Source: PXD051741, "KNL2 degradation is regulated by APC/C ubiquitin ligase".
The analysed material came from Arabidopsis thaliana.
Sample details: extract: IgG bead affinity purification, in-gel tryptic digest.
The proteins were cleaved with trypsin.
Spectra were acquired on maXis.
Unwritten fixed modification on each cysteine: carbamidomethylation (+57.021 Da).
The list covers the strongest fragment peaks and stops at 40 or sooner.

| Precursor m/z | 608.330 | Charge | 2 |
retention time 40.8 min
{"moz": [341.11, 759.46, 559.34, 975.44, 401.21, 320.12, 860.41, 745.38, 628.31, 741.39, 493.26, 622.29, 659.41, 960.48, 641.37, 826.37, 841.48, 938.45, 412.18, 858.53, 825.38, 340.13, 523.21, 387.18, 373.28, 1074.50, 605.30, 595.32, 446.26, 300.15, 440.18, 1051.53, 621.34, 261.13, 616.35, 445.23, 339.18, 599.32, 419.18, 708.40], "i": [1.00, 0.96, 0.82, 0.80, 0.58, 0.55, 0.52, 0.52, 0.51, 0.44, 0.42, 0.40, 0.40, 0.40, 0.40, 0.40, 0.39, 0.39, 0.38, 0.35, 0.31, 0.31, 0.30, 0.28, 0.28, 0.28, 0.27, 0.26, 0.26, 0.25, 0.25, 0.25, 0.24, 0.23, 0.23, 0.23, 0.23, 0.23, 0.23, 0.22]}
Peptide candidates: {"QGGDVTVGELLK": "90%"}
Mods: none | Share of listed intensity explained: 35% | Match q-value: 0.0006 | Measured neutral mass: 1214.645 Da | Order taken from the database: Q1-D4, T6-V7, G8-E9, L10-K12
Assignments: b4-H2O 340.13, b4-NH3 341.11, y3 373.28, b5-NH3 440.18, y5 559.34, parent-H2O^2+ 599.32, y7 759.46, b9-H2O 825.38, b9-NH3 826.37, y8 858.53, b10-H2O 938.45, b11-H2O 1051.53